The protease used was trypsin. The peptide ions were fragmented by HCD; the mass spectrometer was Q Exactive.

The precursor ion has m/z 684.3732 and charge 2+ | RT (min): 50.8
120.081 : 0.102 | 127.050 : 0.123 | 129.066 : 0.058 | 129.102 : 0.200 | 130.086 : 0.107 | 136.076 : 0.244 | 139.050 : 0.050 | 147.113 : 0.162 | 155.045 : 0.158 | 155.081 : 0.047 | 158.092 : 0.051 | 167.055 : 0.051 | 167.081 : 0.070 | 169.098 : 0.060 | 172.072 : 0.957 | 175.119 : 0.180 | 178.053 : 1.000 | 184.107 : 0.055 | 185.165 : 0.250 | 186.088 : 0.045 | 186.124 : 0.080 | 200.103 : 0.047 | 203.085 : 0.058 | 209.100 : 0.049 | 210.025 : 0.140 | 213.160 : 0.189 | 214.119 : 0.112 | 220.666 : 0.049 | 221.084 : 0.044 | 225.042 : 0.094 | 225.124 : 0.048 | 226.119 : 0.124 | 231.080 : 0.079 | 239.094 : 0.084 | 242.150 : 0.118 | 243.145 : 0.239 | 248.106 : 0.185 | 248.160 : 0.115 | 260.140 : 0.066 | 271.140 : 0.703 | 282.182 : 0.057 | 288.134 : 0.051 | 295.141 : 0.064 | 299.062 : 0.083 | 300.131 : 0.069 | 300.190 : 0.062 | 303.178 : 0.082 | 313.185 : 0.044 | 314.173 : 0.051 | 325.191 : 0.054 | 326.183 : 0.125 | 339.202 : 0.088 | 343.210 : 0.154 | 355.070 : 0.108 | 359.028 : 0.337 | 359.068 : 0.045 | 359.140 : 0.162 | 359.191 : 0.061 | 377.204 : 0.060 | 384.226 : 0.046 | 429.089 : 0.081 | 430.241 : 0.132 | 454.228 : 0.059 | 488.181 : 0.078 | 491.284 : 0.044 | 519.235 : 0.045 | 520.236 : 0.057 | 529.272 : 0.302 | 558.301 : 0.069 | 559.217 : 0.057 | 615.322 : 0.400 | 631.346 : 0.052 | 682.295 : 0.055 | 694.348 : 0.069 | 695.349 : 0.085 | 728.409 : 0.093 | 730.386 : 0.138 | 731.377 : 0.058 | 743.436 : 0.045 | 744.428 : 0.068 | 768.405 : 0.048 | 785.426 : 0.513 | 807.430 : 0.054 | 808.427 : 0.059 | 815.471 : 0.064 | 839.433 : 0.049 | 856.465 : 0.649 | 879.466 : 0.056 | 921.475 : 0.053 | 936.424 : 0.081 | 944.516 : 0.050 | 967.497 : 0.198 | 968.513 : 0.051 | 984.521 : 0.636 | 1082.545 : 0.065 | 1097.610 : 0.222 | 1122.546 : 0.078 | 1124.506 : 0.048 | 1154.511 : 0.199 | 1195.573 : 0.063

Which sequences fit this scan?
GNVIQAGLGQSPAR (confident, 99%)

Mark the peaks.
| m/z | ion |
|---|---|
| 175.119 | y1 |
| 343.210 | y3 |
| 430.241 | y4 |
| 558.301 | y5 |
| 615.322 | y6 |
| 728.409 | y7 |
| 785.426 | y8 |
| 856.465 | y9 |
| 984.521 | y10 |
| 1097.610 | y11 |
| 172.072 | b2 |
| 271.140 | b3 |
| 384.226 | b4 |
| 158.092 | y1-NH3 |
| 326.183 | y3-NH3 |
| 768.405 | y8-NH3 |
| 839.433 | y9-NH3 |
| 967.497 | y10-NH3 |
| 155.045 | b2-NH3 |
| 921.475 | b10-NH3 |
| 243.145 | a3 |
| 129.066 | internal-AG |
| 169.098 | internal-PA |
| 185.165 | internal-VI-CO |
| 186.088 | internal-GQ |
| 186.124 | internal-NV-CO |
| 200.103 | internal-QA |
| 213.160 | internal-VI |
| 214.119 | internal-NV |
| 242.150 | internal-IQ |
| 313.185 | internal-IQA |